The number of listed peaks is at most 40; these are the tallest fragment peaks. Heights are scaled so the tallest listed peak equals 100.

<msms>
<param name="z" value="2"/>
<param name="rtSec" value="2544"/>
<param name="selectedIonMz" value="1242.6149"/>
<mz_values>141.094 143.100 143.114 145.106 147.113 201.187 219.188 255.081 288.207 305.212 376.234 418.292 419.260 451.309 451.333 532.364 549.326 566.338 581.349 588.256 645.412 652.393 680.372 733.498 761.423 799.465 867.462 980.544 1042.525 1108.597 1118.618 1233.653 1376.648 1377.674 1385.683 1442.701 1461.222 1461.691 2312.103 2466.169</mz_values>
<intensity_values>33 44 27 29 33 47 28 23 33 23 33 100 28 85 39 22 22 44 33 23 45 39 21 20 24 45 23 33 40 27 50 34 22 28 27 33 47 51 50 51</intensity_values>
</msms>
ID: [+304.2054]-IYAFNEGNYQLWDDK[+304.2054]
Est. probability: 99%
Next best: none close
Modifications: an iTRAQ 8-plex tag on the N-terminus and an iTRAQ 8-plex tag on K15
Chemical formula: C101[13C]14H166N26[15N]2O33
Theoretical neutral mass: 2483.2582 Da
Mass error: -17.3 ppm
Matched intensity: 43%
Cleavages seen: 11 of 14
Residues the ladder does not order: N5-E6, N8-Y9, W12-D13
Peaks accounted for:
- 418.292: b1+
- 451.309: y1+
- 799.465: b4+
- 566.338: y2+
- 1042.525: b6+
- 652.393: b3+
- 1233.653: prec-H2O++
- 980.544: y5+
- 581.349: b2+
- 1442.701: y9+
- 1108.597: y6+
- 1385.683: y8+
- 305.212: cleaved tag
- 867.462: y4+
- 1376.648: b9+
- 549.326: y2-NH3+

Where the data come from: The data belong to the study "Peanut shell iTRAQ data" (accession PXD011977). The sample was sourced from Arachis hypogaea. iTRAQ-labelled peptides pooled, fractionated by high-pH (pH 9.8) reversed-phase HPLC on a Prominence system, fractions analysed on a TripleTOF 5600. The sample: run type: fraction series; material: shell; extract: high-pH reversed-phase peptide fraction; itraq channels: mixed treatment conditions. For digestion, trypsin was used. What were the spectra measured on? TripleTOF 5600.